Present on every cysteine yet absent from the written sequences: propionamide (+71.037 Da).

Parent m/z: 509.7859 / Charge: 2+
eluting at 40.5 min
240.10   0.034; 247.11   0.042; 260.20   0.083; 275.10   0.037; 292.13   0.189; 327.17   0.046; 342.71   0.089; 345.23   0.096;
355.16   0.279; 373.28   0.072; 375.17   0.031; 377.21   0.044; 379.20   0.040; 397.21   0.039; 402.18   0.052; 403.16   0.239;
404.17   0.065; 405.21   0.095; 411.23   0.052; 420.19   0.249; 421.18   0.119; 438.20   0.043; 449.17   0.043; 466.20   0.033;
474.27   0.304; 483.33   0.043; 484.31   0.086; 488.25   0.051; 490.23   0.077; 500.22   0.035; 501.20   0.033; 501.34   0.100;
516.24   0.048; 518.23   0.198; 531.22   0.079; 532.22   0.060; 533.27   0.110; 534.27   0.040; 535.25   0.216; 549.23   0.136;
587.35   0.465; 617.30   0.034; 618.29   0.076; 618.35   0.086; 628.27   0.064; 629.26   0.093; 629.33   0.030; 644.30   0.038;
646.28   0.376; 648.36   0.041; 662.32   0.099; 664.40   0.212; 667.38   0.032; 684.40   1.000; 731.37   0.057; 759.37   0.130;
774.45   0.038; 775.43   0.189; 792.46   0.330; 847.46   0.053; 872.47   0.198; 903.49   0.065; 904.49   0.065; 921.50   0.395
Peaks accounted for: {"y2 +LK": 260.20, "y3 +I": 373.28, "y4 +Q": 501.34, "y5 +Y": 664.40, "y6 +Q": 792.46, "y7 +E": 921.50, "b3 +PEQ": 355.16, "b4 +Y": 518.23, "b5 +Q": 646.28, "b6 +I": 759.37, "y4-H2O": 483.33, "y4-NH3": 484.31, "y6-NH3": 775.43, "y7-H2O": 903.49, "y7-NH3": 904.49, "b4-H2O": 500.22, "b4-NH3": 501.20, "b5-H2O": 628.27, "b5-NH3": 629.26, "a3": 327.17, "a4": 490.23, "a5": 618.29, "a6": 731.37, "internal YQI": 405.21, "internal QYQ": 420.19, "internal QYQI": 533.27, "internal EQYQ": 549.23}
Peptide call: PEQYQILK, probability 99%
PTMs: none
Matched intensity: 47%
Bonds covered: 6 of 7
From protein: Farnesyl pyrophosphate synthase (FDPS, P14324)
Peptide ends: one end was not made by the enzyme
Stretches of unproven order: L7-K8

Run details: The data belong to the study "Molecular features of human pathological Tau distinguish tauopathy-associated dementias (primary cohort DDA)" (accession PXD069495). Species sampled: Homo sapiens. The sample: material: cerebral cortex; clinical group: Alzheimer disease; extract: sarkosyl-insoluble fraction. Digestion was done with trypsin. Acquisition instrument: timsTOF Pro.